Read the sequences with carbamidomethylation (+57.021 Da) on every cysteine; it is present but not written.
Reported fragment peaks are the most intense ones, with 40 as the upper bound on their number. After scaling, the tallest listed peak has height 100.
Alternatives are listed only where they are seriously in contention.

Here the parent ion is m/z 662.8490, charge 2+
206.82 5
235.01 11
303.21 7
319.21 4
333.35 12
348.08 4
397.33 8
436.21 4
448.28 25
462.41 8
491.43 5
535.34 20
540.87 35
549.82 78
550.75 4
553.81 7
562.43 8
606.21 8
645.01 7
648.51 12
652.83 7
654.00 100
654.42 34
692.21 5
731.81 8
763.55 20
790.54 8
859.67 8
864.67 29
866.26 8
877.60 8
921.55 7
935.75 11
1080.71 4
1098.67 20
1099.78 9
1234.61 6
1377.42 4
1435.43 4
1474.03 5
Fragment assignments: {"333.35": "y3", "448.28": "y4", "535.34": "y5", "648.51": "y6", "763.55": "y7", "864.67": "y8", "935.75": "y9", "1098.67": "y10", "549.82": "y10++", "562.43": "b5", "790.54": "b7", "877.60": "b8", "1080.71": "y10-H2O", "540.87": "y10-H2O++", "859.67": "b8-H2O", "654.00": "p-H2O++", "1099.78": "y10 iso1"}
Putative IDs:
1) ILYATDLSDSAR (very high, 99%)
Mods: none | Formula: C57H93N15O21 | Calculated monoisotopic mass: 1323.6670 Da | Matched intensity: 71% | Source protein: Universal stress protein A (upsA, A0A975B5R6) | Position in protein: 11-22 | Species: Desulfonema limicola | Neutral mass: 1323.683 Da

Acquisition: Organism of origin: Desulfonema limicola str. Jadebusen. Digestion of the proteins employed trypsin. The instrument was Bruker Daltonics amaZon series. Fragment masses are of low resolution, good to about 0.5 m/z.